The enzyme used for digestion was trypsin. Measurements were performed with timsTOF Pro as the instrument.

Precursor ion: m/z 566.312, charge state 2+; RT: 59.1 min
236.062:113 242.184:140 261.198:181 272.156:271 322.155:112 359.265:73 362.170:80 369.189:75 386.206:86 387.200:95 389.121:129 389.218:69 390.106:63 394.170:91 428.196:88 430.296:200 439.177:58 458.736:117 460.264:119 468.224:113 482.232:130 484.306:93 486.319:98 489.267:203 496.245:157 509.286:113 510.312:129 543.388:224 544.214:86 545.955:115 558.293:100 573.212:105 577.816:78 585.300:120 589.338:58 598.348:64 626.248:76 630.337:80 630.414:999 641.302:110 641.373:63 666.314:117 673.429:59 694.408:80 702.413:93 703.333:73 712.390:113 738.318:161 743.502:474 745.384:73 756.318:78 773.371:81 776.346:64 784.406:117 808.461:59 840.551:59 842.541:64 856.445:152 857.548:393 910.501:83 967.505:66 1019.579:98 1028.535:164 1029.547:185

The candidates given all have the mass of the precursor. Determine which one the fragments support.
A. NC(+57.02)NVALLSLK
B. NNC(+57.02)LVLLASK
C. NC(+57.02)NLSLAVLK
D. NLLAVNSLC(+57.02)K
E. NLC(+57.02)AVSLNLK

C. Totals of matched b and y ions: 4 for A, 4 for B, 9 for C, 2 for D and 2 for E.

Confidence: 0.99
Annotated peaks: 630.414 y6, 743.502 y7, 857.548 y8, 543.388 y5, 430.296 y4, 242.184 y2-H2O, 389.121 b3, 509.286 y9++, 773.371 b7, 359.265 y3, 967.505 b9-H2O